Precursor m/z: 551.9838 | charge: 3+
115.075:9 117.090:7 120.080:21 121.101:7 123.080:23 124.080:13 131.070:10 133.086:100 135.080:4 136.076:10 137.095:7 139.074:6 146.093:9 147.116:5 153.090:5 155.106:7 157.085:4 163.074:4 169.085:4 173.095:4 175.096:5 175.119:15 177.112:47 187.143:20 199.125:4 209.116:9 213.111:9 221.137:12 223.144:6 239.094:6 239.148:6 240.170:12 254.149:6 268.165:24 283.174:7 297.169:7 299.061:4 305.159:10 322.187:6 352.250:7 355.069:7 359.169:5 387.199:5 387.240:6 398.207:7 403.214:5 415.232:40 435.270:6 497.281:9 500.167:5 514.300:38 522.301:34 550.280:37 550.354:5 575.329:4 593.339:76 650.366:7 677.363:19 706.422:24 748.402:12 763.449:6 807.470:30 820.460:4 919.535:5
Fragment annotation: 175.119 (y1); 322.187 (y2); 435.270 (y3); 522.301 (y4); 593.339 (y5); 706.422 (y6); 807.470 (y7); 268.165 (b2); 415.232 (b3); 514.300 (b4); 677.363 (b5); 748.402 (b6); 305.159 (y2-NH3); 575.329 (y5-H2O); 398.207 (b3-NH3); 240.170 (a2); 387.240 (a3); 120.080 (immonium F); 136.076 (immonium Y)
Candidate sequences:
#1 (+26.02)-QLFVYAVTIASLFR (prob. 90%)
PTMs: an acetaldehyde adduct on the N-terminus
Monoisotopic mass: 1652.9290 Da
Error: +0.3 ppm
Intensity explained: 45%
Bond coverage: 12 of 13
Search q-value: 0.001
Protein: Larval serum protein 2 (Lsp2, Q24388)
Protein's organism: Drosophila melanogaster

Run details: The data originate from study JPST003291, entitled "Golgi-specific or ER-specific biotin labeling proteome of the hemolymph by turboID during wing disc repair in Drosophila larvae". Organism: Drosophila melanogaster. The sample: material: larval hemolymph; genotype: fat body Mgat2-V5-TurboID (Golgi-targeted); treatment: wing disc ablation. Protease for the digest: trypsin. Instrument = Q Exactive; fragmentation = HCD.